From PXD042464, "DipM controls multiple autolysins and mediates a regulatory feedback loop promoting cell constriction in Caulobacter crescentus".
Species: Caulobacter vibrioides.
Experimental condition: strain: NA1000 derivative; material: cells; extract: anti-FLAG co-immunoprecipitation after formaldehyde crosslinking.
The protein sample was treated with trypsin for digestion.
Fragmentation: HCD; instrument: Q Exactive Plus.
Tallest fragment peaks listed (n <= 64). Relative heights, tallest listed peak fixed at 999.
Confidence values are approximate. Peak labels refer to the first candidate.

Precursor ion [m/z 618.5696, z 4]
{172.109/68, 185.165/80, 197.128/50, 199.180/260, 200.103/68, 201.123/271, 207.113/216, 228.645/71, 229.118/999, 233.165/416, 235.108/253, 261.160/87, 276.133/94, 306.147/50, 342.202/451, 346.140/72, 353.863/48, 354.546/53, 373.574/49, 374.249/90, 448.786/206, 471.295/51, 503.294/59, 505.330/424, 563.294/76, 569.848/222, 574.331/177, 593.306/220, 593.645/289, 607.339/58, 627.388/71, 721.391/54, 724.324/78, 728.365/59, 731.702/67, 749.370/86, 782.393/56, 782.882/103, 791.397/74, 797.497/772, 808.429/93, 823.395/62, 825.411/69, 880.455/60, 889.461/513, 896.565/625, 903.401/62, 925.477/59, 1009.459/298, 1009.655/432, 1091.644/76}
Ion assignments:
  233.165 a2
  261.160 b2
  374.249 y3
  503.294 y4
  574.331 y5
  593.306 y16^3
  593.645 y16^3+i
  721.391 y6
  782.393 y14-18^2
  782.882 y14-17^2
  791.397 b7
  808.429 y7
  880.455 y16-18^2
  889.461 y16^2
Top hit: LFQAYAPVQTDKTAESFAEARK (highly likely)
Chemical formula: C111H171N29O35
Theoretical neutral mass: 2470.2492 Da
Mass error: +0.0 ppm
Share of listed intensity explained: 25%
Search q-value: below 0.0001
Protein: M16 family peptidase (CCNA_02661, A0A0H3CB39)
Protein's organism: Caulobacter vibrioides
Order not fixed by the main ion series: L1-F2, Q3-A6, V8-E15, A20-K22